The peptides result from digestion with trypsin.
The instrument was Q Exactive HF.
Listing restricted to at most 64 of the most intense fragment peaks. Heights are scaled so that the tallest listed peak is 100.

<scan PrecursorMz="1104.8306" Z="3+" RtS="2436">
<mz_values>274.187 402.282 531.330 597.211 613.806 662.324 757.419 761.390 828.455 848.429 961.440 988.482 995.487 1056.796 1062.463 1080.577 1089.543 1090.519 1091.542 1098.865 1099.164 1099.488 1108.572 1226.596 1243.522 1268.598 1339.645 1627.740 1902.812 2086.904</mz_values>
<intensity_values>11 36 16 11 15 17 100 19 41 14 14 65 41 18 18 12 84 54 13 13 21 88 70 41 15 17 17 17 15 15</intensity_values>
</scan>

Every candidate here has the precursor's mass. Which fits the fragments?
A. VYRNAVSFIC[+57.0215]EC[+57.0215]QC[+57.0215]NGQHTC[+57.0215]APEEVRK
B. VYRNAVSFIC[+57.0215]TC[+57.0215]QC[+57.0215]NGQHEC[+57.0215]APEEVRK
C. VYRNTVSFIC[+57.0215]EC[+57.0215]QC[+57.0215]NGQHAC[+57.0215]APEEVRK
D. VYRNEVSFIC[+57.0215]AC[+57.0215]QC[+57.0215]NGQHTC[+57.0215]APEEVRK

D fits best. Matched fragment ions of the b and y series: 11 for A, 5 for B, 6 for C and 17 for D.

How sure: very strong, 99%
Interpreted peaks:
m/z 402.28: y3 +VRK
m/z 531.33: y4 +E
m/z 757.42: y6 +PE
m/z 828.46: y7 +A
m/z 988.48: y8 +C[+57.0215]
m/z 1089.54: y9 +T
m/z 1226.60: y10 +H
m/z 613.81: y10(2+)
m/z 662.32: b5
m/z 761.39: b6 +V
m/z 848.43: b7 +S
m/z 995.49: b8 +F
m/z 1108.57: b9 +I
m/z 1268.60: b10 +C[+57.0215]
m/z 1339.65: b11 +A
m/z 1627.74: b13 +C[+57.0215]Q
m/z 2086.90: b17
m/z 1091.54: b9-NH3
m/z 1080.58: a9
m/z 1099.16: precursor-NH3(3+)